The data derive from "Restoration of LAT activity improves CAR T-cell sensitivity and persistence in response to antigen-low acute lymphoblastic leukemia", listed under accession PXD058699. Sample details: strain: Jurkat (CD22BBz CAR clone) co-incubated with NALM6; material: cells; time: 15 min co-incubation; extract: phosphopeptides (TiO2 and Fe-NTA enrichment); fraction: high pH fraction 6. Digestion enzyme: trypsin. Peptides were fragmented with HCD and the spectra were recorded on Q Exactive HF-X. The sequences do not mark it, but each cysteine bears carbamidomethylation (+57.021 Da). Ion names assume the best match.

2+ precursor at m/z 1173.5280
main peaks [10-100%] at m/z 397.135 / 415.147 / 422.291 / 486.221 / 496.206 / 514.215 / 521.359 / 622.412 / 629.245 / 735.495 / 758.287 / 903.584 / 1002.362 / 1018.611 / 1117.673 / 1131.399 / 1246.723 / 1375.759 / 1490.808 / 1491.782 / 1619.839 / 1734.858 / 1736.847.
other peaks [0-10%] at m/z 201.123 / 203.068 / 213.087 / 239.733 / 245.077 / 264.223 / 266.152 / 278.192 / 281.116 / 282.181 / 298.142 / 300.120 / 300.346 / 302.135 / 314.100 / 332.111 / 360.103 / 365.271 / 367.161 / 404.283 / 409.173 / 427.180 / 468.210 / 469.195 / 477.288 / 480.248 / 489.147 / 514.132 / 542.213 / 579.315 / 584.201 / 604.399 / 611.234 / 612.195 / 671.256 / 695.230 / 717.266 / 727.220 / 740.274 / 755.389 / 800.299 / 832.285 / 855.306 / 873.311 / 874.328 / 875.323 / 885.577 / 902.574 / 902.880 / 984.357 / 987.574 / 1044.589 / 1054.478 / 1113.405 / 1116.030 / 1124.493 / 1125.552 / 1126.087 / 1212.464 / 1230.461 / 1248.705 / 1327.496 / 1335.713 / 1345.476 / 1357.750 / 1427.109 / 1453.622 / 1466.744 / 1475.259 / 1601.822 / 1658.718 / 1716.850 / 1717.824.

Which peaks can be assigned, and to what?
264.223 y2 +IK(+4); 365.271 y3 +T; 422.291 y4 +G; 521.359 y5 +V; 622.412 y6 +T; 735.495 y7 +L; 903.584 y9 +PA; 1018.611 y10 +D; 1117.673 y11 +V; 1246.723 y12 +E; 1375.759 y13 +E; 1490.808 y14 +D; 1619.839 y15 +E; 1734.858 y16 +D; 1116.030 y20++; 203.068 b2 +DS; 332.111 b3 +E; 612.195 b5 +T(ph)V; 727.220 b6 +D; 404.283 y4-H2O; 604.399 y6-H2O; 885.577 y9-H2O; 1357.750 y13-H2O; 1601.822 y15-H2O; 1716.850 y16-H2O; 1717.824 y16-NH3; 314.100 b3-H2O; 415.147 b4-H3PO4; 514.215 b5-H3PO4; 629.245 b6-H3PO4; 758.287 b7-H3PO4; 873.311 b8-H3PO4; 1002.362 b9-H3PO4; 1131.399 b10-H3PO4; 1230.461 b11-H3PO4; 1345.476 b12-H3PO4; 584.201 a5; 201.123 int TV; 213.087 int DP; 245.077 int DE; 282.181 int PAL; 360.103 int DED; 489.147 int DEDE

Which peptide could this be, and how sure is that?
- DSET(ph)VDEDEEVDPALTVGTIK(+4), probability 98%

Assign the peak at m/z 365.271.
The identity of the m/z 365.271 peak is y3: the last 3 residues (TIK), charge 1+.

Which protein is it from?
Protein RRP5 homolog (PDCD11, Q14690), residues 1009 to 1029.

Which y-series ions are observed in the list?
y2, y3, y4, y5, y6, y7, y9, y10, y11, y12, y13, y14, y15, y16 and y20.

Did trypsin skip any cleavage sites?
There are none.